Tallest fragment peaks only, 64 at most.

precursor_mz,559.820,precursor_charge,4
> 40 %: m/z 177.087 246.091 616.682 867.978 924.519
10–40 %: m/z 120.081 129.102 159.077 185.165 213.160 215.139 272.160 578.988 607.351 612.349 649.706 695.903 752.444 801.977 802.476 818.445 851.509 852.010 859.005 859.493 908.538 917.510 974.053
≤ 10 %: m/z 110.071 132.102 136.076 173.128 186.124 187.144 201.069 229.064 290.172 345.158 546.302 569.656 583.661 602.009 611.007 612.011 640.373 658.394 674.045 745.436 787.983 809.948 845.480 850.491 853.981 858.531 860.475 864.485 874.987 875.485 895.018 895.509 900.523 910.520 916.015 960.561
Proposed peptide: MNVGKARGFFKKGDVVIVLTG
Estimated probability: 0.90
Other contenders: nothing close
Explained intensity: 55%; Backbone bonds with an ion: 7 of 20; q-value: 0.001; Protein: Pyruvate kinase PKM (PKM, P14618); Residues: 494-514; Taxon: Homo sapiens; Measured neutral mass: 2235.251 Da; Residues the ladder does not order: M1-N2, G4-V15, T20-G21
Fragment matches:
- 120.081: imm F
- 159.077: y2-H2O
- 177.087: y2
- 185.165: internal-VI-CO
- 186.124: internal-GK
- 187.144: internal-LT-CO
- 213.160: internal-VI
- 215.139: internal-LT
- 229.064: b2-NH3
- 246.091: b2
- 272.160: y3-H2O
- 290.172: y3
- 345.158: b3
- 578.988: b16^3+
- 616.682: b17^3+
- 649.706: b18^3+
- 818.445: b15^2+
- 867.978: b16^2+
- 916.015: b17-NH3^2+
- 924.519: b17^2+
- 974.053: b18^2+

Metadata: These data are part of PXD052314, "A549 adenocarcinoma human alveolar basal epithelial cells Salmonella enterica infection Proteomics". Organisms in this study: Escherichia coli and Homo sapiens. Conditions of this sample: strain: A549; material: cells. The peptides went into the measurement without being digested by a protease. Recorded with HCD fragmentation (instrument: Orbitrap Exploris 480).